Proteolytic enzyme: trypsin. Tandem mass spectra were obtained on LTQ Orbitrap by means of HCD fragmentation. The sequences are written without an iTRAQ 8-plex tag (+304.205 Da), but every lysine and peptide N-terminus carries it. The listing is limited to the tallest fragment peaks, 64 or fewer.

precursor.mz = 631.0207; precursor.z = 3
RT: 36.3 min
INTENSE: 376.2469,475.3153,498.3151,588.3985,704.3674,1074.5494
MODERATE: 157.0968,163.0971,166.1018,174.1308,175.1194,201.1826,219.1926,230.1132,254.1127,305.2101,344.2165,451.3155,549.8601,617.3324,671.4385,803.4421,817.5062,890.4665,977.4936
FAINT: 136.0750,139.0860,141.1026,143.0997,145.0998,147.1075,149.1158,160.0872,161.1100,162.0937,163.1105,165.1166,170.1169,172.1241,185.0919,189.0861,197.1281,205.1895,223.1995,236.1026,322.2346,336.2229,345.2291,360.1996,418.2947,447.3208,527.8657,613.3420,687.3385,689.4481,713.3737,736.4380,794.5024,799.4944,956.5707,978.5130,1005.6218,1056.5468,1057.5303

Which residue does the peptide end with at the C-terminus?
Arginine (R)

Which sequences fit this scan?
AVLTQPSSVSGSLGQR
Assignment confidence: 99%

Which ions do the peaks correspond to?
157.0968 internal PS-CO | 175.1194 y1 | 185.0919 internal PS | 230.1132 internal TQ | 305.2101 whole tag | 360.1996 y3 | 376.2469 b1 | 447.3208 a2 | 475.3153 b2 | 588.3985 b3 | 617.3324 y6 | 671.4385 b4-H2O | 687.3385 y7-NH3 | 689.4481 b4 | 704.3674 y7 | 799.4944 b5-H2O | 803.4421 y8 | 817.5062 b5 | 890.4665 y9 | 977.4936 y10 | 1056.5468 y11-H2O | 1057.5303 y11-NH3 | 1074.5494 y11

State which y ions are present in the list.
y1, y3, y6, y7, y8, y9, y10 and y11.

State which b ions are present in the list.
b1, b2, b3, b4 and b5.

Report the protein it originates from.
IGLL1 protein (IGLL1, A4IFI0), residues 21 to 36 (shared; other genes: 63).